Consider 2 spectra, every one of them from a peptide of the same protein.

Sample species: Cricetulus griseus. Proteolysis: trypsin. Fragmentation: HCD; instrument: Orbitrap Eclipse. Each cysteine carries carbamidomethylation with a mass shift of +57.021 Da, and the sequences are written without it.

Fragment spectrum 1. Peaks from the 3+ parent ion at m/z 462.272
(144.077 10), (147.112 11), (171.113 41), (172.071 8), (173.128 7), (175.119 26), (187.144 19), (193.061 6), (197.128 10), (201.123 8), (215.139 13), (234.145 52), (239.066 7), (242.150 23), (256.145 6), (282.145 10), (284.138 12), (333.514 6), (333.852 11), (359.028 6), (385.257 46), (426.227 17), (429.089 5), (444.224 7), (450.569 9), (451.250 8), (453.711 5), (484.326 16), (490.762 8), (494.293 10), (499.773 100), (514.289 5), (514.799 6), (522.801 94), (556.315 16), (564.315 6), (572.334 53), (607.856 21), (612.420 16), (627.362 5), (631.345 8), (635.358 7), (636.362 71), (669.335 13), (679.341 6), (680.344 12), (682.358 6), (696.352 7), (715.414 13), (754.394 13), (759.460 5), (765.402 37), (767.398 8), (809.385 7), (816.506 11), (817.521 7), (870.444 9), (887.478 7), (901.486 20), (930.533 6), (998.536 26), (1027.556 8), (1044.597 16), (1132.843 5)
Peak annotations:
144.08	internal-GN-CO
171.11	b2+
172.07	internal-GN
175.12	y1+
197.13	internal-VP
242.15	b3+
385.26	y3+
451.25	b10++
484.33	y4+
494.29	y9++
514.29	y10-NH3++
522.80	y10++
572.33	y11++
607.86	y12++
612.42	y5+
636.36	y13++
816.51	y7+
901.49	b10+
1027.56	y10-NH3+
1044.60	y10+
Likeliest peptide: LGAVGGNGFKVPLR
P(correct): 0.99
Runners-up: none close

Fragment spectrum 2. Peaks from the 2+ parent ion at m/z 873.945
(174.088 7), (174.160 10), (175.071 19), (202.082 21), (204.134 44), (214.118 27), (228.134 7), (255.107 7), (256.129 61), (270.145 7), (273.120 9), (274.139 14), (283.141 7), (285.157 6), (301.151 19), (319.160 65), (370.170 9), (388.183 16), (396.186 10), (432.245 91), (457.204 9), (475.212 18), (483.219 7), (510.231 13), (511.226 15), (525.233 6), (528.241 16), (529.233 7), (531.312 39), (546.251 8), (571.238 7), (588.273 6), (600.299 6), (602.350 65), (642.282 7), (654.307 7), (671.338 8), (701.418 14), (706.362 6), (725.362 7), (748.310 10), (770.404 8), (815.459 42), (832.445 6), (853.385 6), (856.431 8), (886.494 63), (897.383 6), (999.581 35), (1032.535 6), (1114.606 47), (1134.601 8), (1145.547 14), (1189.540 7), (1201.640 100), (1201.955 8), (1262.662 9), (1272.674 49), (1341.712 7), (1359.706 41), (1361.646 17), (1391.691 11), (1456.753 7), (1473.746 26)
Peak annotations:
174.09	internal-NS-CO
175.07	b2+
202.08	internal-NS
204.13	y2+
214.12	internal-VN
255.11	internal-NSA-H2O
256.13	b3-H2O+
273.12	internal-NSA
274.14	b3+
285.16	internal-ANV
301.15	y3-H2O+
319.16	y3+
370.17	b4-H2O+
388.18	b4+
432.25	y4+
457.20	b5-H2O+
475.21	b5+
528.24	b6-H2O+
531.31	y5+
546.25	b6+
602.35	y6+
701.42	y7+
748.31	b8+
815.46	y8+
886.49	y9+
999.58	y10+
1114.61	y11+
1145.55	b12+
1201.64	y12+
1272.67	y13+
1341.71	y14-H2O+
1359.71	y14+
1473.75	y15+
Likeliest peptide: SSVNSASDLANVAVIDGK
P(correct): 0.99
Runners-up: none close

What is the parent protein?
Elongator complex protein 1 (Elp1, G3H9F5).

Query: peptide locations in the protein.
SSVNSASDLANVAVIDGK (380-397), LGAVGGNGFKVPLR (465-478).

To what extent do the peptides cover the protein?
32 of its 1331 residues (2%).